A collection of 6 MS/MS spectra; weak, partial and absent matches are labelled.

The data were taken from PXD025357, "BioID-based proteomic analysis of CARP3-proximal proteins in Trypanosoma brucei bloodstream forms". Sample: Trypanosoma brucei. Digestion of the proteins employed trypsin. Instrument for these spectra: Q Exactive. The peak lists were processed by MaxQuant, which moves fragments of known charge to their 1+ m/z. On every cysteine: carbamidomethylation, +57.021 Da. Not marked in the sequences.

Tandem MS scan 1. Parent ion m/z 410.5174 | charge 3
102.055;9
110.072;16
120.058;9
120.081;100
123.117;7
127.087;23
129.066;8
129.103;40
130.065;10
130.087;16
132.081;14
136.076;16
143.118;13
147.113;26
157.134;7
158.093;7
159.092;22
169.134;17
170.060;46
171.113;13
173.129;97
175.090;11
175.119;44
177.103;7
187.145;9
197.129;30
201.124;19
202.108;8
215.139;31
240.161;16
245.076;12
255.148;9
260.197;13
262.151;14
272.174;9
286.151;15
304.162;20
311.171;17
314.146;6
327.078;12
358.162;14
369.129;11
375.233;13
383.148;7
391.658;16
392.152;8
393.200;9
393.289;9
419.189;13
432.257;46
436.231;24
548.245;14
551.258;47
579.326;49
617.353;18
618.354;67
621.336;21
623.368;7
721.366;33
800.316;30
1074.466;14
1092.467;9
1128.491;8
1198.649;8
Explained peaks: 175.119 y1, 304.162 y2, 1128.491 y9, 158.093 y1-NH3, 286.151 y2-H2O, 800.316 y6-NH3, 171.113 a2, 102.055 immonium E, 120.081 immonium F
Candidates, best first: {"TPVDNFIDER with an aluminium ion in place of three protons (+23.958 Da); the site is not settled": "possible, 40%"}

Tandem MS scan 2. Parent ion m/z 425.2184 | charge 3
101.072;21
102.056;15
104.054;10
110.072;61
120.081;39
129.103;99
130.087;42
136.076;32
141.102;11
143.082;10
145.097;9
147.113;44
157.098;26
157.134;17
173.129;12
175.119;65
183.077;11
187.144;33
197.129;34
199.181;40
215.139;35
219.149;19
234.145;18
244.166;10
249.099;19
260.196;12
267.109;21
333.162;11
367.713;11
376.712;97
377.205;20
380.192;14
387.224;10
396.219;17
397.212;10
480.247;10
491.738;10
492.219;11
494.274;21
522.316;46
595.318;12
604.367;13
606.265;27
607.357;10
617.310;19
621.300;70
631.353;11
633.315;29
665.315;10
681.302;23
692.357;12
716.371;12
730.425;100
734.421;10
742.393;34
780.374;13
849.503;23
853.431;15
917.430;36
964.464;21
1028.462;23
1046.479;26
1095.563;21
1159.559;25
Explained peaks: 147.113 y1, 234.145 y2, 397.212 y3, 681.302 y5, 780.374 y6, 917.430 y7, 1046.479 y8, 1159.559 y9, 129.103 y1-H2O, 130.087 y1-NH3, 480.247 y4-CH4SO, 617.310 y5-CH4SO, 716.371 y6-CH4SO, 853.431 y7-CH4SO, 1028.462 y8-H2O, 1095.563 y9-CH4SO, 199.181 a2, 380.192 int(LEH), 102.056 immonium E, 104.054 immonium M, 110.072 immonium H, 136.076 immonium Y
Candidates, best first: {"LLEHVHM(ox)YSK with an M+1 precursor": "probable, 90%", "LLEHVH(ox)MYSK with an M+1 precursor": "unlikely, 5%"}
Positional isomers that this scan does not fully resolve.
Modifications: oxidation on M7
Calculated mass: 1271.6332 Da
Share of listed intensity explained: 37%
Bonds covered: 8 of 9
Taxon: Trypanosoma brucei
Residues whose order the peaks leave open: H6-M7

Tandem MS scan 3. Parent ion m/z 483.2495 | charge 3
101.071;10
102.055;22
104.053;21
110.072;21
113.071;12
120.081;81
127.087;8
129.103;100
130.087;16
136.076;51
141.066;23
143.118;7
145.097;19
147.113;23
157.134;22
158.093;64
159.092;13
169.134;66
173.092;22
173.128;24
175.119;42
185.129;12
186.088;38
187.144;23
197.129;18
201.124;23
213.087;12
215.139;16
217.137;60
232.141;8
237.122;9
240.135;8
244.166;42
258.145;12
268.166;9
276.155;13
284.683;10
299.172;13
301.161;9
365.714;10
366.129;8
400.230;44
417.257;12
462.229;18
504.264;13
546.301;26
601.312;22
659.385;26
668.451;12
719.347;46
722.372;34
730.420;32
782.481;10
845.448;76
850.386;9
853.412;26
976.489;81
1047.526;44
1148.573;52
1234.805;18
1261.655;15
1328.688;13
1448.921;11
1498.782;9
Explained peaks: 175.119 y1, 417.257 y3, 546.301 y4, 659.385 y5, 730.420 y6, 365.714 y6++, 845.448 y7, 976.489 y8, 1047.526 y9, 1148.573 y10, 1261.655 y11, 186.088 b2, 299.172 b3, 400.230 y3-NH3, 158.093 a2, 102.055 immonium E, 104.053 immonium M
Candidates, best first: {"NAITAMDALENKR with an M+1 precursor": "confident, 99%"}
Modifications: none
Calculated mass: 1445.7297 Da
Share of listed intensity explained: 37%
Bonds covered: 10 of 12
Taxon: Trypanosoma brucei
Residues whose order the peaks leave open: N1-A2, N11-K12

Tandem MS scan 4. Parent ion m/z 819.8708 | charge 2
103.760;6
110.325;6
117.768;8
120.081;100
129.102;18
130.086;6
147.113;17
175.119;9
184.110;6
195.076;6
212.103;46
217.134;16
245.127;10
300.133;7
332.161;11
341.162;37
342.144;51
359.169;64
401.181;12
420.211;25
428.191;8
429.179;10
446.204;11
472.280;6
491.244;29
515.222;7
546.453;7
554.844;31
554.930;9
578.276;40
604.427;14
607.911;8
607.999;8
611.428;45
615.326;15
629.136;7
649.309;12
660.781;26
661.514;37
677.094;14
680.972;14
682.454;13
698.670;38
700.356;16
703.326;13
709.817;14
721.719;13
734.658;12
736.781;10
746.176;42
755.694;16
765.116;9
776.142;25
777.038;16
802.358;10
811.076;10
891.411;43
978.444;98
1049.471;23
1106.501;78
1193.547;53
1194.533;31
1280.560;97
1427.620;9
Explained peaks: 147.113 y1, 420.211 y4, 491.244 y5, 578.276 y6, 649.309 y7, 891.411 y10, 978.444 y11, 1049.471 y12, 1106.501 y13, 1193.547 y14, 1280.560 y15, 1427.620 y16, 212.103 b2, 359.169 b3, 446.204 b4, 129.102 y1-H2O, 130.086 y1-NH3, 802.358 y9-H2O, 195.076 b2-NH3, 341.162 b3-H2O, 342.144 b3-NH3, 428.191 b4-H2O, 429.179 b4-NH3, 515.222 b5-H2O, 184.110 a2, 217.134 int(PF-CO), 245.127 int(PF), 332.161 int(PFS), 120.081 immonium F
Candidates, best first: {"NPFSSGASAGNASASGEK": "confident, 99%"}
Modifications: none
Calculated mass: 1637.7281 Da
Share of listed intensity explained: 62%
Bonds covered: 12 of 17
Taxon: Trypanosoma brucei
Residues whose order the peaks leave open: N1-P2, A9-N11, S15-E17

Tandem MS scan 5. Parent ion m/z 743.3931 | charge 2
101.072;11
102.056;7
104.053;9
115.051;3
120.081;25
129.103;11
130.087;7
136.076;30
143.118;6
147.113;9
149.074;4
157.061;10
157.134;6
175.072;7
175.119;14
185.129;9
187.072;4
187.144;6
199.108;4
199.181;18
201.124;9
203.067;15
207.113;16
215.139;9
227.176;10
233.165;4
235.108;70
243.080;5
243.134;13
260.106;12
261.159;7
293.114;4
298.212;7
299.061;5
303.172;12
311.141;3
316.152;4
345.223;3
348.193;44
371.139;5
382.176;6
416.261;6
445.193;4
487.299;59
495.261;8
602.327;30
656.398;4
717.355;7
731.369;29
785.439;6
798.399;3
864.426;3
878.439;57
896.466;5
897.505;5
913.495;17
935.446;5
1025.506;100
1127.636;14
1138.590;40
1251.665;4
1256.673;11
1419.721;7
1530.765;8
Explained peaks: 175.119 y1, 345.223 y3, 416.261 y4, 487.299 y5, 602.327 y6, 731.369 y7, 878.439 y8, 1025.506 y9, 1138.590 y10, 1251.665 y11, 235.108 b2, 348.193 b3, 207.113 a2, 157.134 int(AI-CO), 185.129 int(AI), 187.072 int(N(deam)A), 199.181 int(II-CO), 227.176 int(II), 233.165 int(IF-CO), 261.159 int(IF), 298.212 int(AII), 102.056 immonium E, 120.081 immonium F, 136.076 immonium Y
Candidates, best first: {"YAIIFFEN(deam)AAAVR": "confident, 99%"}
Modifications: deamidation on N8
Calculated mass: 1484.7664 Da
Share of listed intensity explained: 67%
Bonds covered: 10 of 12
Residues whose order the peaks leave open: Y1-A2, A11-V12

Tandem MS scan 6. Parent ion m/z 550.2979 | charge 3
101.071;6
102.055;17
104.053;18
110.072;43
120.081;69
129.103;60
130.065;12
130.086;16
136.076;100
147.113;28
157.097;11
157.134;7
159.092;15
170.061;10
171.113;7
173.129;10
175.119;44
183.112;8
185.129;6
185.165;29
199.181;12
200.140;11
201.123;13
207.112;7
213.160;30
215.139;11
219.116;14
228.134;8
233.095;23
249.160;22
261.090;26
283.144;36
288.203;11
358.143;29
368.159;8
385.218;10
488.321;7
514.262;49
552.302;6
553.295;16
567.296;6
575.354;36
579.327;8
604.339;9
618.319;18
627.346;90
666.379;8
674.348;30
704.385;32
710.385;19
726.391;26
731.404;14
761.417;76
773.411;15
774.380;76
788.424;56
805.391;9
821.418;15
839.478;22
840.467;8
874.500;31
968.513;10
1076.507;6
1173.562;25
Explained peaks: 175.119 y1, 288.203 y2, 488.321 y4, 575.354 y5, 704.385 y6, 761.417 y7, 874.500 y8, 385.218 b3, 514.262 b4, 627.346 b5, 774.380 b6, 710.385 b6-CH4SO, 102.055 immonium E, 104.053 immonium M
Candidates, best first: {"RIDEIM(ox)IGESTVIR with an M+1 precursor": "confident, 99%"}
Modifications: oxidation on M6
Calculated mass: 1646.8662 Da
Share of listed intensity explained: 34%
Bonds covered: 10 of 13
Taxon: Trypanosoma brucei
Residues whose order the peaks leave open: R1-D3, T11-V12